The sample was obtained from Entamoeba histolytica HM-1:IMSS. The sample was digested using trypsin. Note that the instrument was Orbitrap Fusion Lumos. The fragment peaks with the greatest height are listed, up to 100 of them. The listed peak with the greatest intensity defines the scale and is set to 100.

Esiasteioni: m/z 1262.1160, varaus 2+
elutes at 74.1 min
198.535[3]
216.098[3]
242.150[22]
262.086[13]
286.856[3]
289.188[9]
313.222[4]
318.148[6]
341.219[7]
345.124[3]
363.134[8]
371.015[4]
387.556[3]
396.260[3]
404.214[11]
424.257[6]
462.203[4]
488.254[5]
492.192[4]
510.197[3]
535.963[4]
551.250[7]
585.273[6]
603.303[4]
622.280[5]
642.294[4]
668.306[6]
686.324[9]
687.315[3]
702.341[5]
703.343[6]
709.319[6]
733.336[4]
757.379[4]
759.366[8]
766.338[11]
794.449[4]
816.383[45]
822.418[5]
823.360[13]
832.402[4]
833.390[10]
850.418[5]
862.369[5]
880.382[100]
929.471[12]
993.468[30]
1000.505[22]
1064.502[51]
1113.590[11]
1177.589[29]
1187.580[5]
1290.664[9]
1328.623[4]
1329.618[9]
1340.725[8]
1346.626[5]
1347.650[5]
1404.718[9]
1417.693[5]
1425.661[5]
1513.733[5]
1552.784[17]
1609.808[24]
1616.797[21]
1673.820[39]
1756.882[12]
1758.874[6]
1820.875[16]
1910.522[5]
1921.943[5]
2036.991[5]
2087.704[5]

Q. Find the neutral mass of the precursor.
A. Taking the proton mass 1.00728 off the m/z and then multiplying by 2 gives 2522.217 Da.

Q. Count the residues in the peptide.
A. Residue count: 26.

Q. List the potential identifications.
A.
1) GLAVM[Oxidation]NTFGPDNIIAIGGGSAM[Oxidation]DAAK (confidence 0.99)

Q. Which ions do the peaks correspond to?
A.
y3	289.188
y4	404.214
y5	551.250
y6	622.280
y7	709.319
y8	766.338
y9	823.360
y10	880.382
y11	993.468
y12	1064.502
y13	1177.589
y14	1290.664
y15	1404.718
y17	1616.797
y18	1673.820
y19	1820.875
y20	1921.943
b3	242.150
b4	341.219
b5	488.254
b7	703.343
b8	850.418
b13	1346.626
y8-CH4SO	702.341
y9-CH4SO	759.366
y10-CH4SO	816.383
y10-H2O	862.369
y11-CH4SO	929.471
y12-CH4SO	1000.505
y13-CH4SO	1113.590
y15-CH4SO	1340.725
y18-CH4SO	1609.808
y19-CH4SO	1756.882
b5-CH4SO	424.257
b6-NH3	585.273
b7-NH3	686.324
b8-H2O	832.402
b8-NH3	833.390
b13-H2O	1328.623
b13-NH3	1329.618
b15-NH3	1513.733
a4	313.222
a8	822.418
int(NT)	216.098
int(M[Oxidation]N)	262.086
int(AVM[Oxidation])	318.148
int(M[Oxidation]NT-H2O)	345.124
int(M[Oxidation]NT)	363.134
int(VM[Oxidation]NT)	462.203

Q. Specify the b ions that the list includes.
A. b3, b4, b5, b7, b8 and b13.

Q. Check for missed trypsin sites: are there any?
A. No site was missed.

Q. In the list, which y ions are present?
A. y3, y4, y5, y6, y7, y8, y9, y10, y11, y12, y13, y14, y15, y17, y18, y19 and y20.

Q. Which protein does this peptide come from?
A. Aldehyde-alcohol dehydrogenase 2 (ADH2, Q24803), residues 538 to 563 (not unique: other genes encoding it, 2).